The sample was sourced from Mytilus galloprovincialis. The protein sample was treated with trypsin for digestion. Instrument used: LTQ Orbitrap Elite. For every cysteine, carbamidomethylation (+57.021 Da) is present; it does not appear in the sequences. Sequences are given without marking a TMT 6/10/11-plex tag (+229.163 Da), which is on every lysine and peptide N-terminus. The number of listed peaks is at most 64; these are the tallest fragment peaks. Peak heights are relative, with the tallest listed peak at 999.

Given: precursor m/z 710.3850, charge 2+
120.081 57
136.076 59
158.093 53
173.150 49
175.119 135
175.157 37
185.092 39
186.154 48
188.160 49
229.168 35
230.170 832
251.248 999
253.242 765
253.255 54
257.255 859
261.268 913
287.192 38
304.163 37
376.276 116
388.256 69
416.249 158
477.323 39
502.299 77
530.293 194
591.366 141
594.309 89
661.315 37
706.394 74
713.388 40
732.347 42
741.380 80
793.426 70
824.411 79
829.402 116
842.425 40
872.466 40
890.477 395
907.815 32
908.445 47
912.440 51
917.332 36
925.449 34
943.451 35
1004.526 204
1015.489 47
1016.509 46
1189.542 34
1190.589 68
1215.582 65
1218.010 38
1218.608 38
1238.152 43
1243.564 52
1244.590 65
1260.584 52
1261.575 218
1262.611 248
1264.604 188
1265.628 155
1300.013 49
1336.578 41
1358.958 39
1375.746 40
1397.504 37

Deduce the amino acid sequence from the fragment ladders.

The neutral mass of the precursor (m/z 710.3850, 2+) is 1418.755 Da.

y series, C-terminal residue first, counted from water plus a proton (19.018):
y1 376.276: +357.258 = K(+229.16)
y2 477.323: +101.047 = T
y3 591.366: +114.043 = N
y4 706.394: +115.028 = D
y5 793.426: +87.032 = S
y6 890.477: +97.051 = P
y7 1004.526: +114.049 = N
Delta mass, final y ion to intact peptide (MH+): 415.24 = W with the terminal +229.16

b ladder, starting at 1.007 for a proton, read from the N-terminus:
b1 416.249: +415.242 = W with the terminal +229.16
b2 530.293: +114.044 = N
b(n) 829.402: +299.109 = residues left unassigned
b(n) 943.451: +114.049 = N
From the last b ion to the whole peptide (MH+, less water): 458.30 = tentatively K(+229.16) + T, order unknown

The matched peptide is WNPSDNTK, calculated mass 1418.756 Da.

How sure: high
Marked peaks: 230.170 = intact tag | 890.477 = y6 | 1004.526 = y7 | 530.293 = b2 | 416.249 = b1 | 591.366 = y3 | 376.276 = y1 | 829.402 = b5 | 502.299 = a2 | 706.394 = y4 | 793.426 = y5 | 388.256 = a1 | 872.466 = y6-H2O | 477.323 = y2 | 943.451 = b6